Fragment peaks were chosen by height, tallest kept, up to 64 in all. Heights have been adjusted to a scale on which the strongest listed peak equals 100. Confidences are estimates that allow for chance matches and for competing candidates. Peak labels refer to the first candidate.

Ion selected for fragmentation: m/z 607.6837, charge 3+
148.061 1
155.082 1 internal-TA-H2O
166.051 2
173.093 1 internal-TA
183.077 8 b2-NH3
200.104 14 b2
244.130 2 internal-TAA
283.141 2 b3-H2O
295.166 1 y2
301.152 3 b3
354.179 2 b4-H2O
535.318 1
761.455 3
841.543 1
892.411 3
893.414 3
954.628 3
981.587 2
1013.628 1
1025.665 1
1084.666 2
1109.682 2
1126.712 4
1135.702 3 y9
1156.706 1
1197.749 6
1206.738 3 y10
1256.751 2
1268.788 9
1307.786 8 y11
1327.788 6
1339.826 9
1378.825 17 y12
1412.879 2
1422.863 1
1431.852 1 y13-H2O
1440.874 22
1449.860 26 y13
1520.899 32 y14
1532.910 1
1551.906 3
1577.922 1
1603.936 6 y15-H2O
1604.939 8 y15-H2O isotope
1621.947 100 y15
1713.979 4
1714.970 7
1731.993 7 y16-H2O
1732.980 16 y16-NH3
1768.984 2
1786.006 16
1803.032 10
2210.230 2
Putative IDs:
* AQTAAATAPRIKKFAIY, secure
Elemental formula: C84H137N23O22
Calculated monoisotopic mass: 1820.0309 Da
Error: -0.9 ppm
Share of listed intensity explained: 66%
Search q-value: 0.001
Protein match: Succinate dehydrogenase [ubiquinone] iron-sulfur subunit, mitochondrial (SDHB, P21912)
Measured neutral mass: 1820.029 Da
Stretches of unproven order: A1-Q2, P9-A15, I16-Y17

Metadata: Taxonomy: Homo sapiens. Experimental condition: strain: ECN90 beta-cell line; material: pancreatic beta cells; treatment: interferon-alpha; fraction: odd HPLC fractions pool. No protease was used to prepare these peptides. Data were collected on Q Exactive HF.